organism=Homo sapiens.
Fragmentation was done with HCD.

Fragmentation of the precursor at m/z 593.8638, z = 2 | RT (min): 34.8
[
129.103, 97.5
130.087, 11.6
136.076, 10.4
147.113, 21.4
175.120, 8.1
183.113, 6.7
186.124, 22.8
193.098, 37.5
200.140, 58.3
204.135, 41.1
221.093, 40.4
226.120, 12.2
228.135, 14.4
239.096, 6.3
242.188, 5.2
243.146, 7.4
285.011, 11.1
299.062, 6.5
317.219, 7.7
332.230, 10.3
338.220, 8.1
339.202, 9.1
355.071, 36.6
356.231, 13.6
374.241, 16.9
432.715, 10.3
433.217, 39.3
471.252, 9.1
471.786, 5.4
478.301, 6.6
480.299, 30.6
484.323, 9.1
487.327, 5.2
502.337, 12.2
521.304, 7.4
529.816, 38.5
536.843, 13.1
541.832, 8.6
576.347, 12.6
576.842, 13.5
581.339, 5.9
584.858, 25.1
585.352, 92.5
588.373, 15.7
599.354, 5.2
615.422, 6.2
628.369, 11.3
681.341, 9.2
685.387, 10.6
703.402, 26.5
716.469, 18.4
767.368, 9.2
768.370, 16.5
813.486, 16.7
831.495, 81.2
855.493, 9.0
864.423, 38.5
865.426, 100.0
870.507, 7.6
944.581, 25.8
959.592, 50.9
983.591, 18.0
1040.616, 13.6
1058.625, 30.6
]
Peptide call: KNLKDTLGLGK [50%]; or KNLKDTLGIGK [50%]
The I/L forms fit the peaks equally well.
Neutral mass: 1185.713 Da
Assignments (first sequence): 147.113 is y1; 204.135 is y2; 317.219 is y3; 374.241 is y4; 487.327 is y5; 588.373 is y6; 703.402 is y7; 831.495 is y8; 944.581 is y9; 1058.625 is y10; 529.816 is y10(2+); 243.146 is b2; 356.231 is b3; 484.323 is b4; 599.354 is b5; 813.486 is b7; 870.507 is b8; 983.591 is b9; 1040.616 is b10; 129.103 is y1-H2O; 130.087 is y1-NH3; 186.124 is y2-H2O; 685.387 is y7-H2O; 521.304 is y10-NH3(2+); 226.120 is b2-NH3; 338.220 is b3-H2O; 339.202 is b3-NH3; 581.339 is b5-H2O; 584.858 is parent-H2O(2+); 585.352 is parent-NH3(2+); 200.140 is NL-CO internal; 228.135 is NL internal; 242.188 is LK internal